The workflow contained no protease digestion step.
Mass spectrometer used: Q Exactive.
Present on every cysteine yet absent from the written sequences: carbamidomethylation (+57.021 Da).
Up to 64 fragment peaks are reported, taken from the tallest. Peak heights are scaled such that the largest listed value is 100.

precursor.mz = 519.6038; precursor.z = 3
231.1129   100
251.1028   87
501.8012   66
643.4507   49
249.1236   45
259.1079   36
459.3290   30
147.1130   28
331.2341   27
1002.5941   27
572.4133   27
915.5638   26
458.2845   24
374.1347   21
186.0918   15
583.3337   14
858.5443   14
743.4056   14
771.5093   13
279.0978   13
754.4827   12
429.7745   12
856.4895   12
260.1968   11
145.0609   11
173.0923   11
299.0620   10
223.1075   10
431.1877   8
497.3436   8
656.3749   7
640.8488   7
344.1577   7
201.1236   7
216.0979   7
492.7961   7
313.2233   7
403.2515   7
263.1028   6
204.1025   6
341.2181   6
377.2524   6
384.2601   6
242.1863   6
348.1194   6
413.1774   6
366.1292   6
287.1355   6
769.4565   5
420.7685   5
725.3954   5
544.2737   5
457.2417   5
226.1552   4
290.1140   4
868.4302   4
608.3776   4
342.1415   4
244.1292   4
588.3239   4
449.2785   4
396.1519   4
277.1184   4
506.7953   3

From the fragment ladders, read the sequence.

For the precursor at m/z 519.6038 in charge state 3+, the neutral mass is 1555.790 Da.

Here is the y series, read from the C-terminus and starting from water plus a proton (19.018):
y1 147.1130: +128.0952 = K
y2 260.1968: +113.0838 = L/I
y3 331.2341: +71.0373 = A
y4 459.3290: +128.0949 = K
y5 572.4133: +113.0843 = L/I
y6 643.4507: +71.0374 = A
y7 771.5093: +128.0586 = Q
y8 858.5443: +87.0350 = S
y9 915.5638: +57.0195 = G
y10 1002.5941: +87.0303 = S
From the last y ion to the whole peptide (MH+): 554.20 = unidentified residues

So far the sequence reads <554.20>SGSQALKALK, with masses in place of the unread parts. Mass does not tell L from I, so L stands for either.

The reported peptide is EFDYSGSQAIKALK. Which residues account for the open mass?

554.20: EFDY, 554.201 by calculation
The whole peptide comes to 1555.788 Da, against 1555.790 measured.

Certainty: near certain
Ions assigned: {"internal SG": 145.0609, "y1": 147.1130, "internal SQ": 216.0979, "internal YS-CO": 223.1075, "y2-H2O": 242.1863, "a2": 249.1236, "internal YS": 251.1028, "b2-H2O": 259.1079, "y2": 260.1968, "internal FD": 263.1028, "b2": 277.1184, "internal DY": 279.0978, "internal SQA": 287.1355, "y3-H2O": 313.2233, "y3": 331.2341, "internal GSQA": 344.1577, "internal DYS-H2O": 348.1194, "internal DYS": 366.1292, "b3-H2O": 374.1347, "internal AIKA": 384.2601, "y8-H2O 2+": 420.7685, "y8 2+": 429.7745, "y9-H2O 2+": 449.2785, "y9 2+": 458.2845, "y4": 459.3290, "y10-H2O 2+": 492.7961, "y10 2+": 501.8012, "y5": 572.4133, "y11 2+": 583.3337, "y12 2+": 640.8488, "y6": 643.4507, "y7-NH3": 754.4827, "y7": 771.5093, "y8": 858.5443, "y9": 915.5638, "y10": 1002.5941}